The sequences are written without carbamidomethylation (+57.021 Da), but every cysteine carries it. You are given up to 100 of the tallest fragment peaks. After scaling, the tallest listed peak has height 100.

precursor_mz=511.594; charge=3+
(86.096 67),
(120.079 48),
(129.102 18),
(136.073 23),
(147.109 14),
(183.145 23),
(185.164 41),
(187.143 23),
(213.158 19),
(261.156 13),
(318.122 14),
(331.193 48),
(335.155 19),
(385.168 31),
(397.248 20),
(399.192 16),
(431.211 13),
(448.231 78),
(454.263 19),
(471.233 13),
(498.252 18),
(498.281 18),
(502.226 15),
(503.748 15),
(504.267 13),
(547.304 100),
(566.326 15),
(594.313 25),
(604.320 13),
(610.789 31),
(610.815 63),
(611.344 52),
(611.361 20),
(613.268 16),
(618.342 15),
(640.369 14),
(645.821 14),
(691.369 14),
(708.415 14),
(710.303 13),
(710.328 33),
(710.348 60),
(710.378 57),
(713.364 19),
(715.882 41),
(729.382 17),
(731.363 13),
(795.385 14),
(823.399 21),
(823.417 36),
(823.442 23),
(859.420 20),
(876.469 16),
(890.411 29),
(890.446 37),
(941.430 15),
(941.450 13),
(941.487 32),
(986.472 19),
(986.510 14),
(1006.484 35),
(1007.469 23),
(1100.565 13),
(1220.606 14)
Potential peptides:
1) DPLPSAELYVLCR (almost certain)
Elemental formula: C68H109N17O21S | Bond coverage: 6 of 12 | Organism: Homo sapiens | Neutral mass: 1531.760 Da | Residues whose order the peaks leave open: D1-L3, P4-E7, C12-R13
Ion assignments: 86.096 imm. L/I | 136.073 imm. Y | 318.122 y2-NH3 | 335.155 y2 | 385.168 internal PSAE | 431.211 y3-NH3 | 448.231 y3 | 498.252 internal PSAEL | 503.748 y8-NH3++ | 547.304 y4 | 604.320 y10++ | 710.328 b7 | 710.378 y5 | 823.417 b8 | 823.442 y6 | 986.472 b9 | 1006.484 y8-NH3

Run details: Source species: Homo sapiens. Recorded for this sample: material: induced pluripotent stem cells; strain: 32R1-P32. Digestion enzyme: trypsin. Instrument = TripleTOF 5600.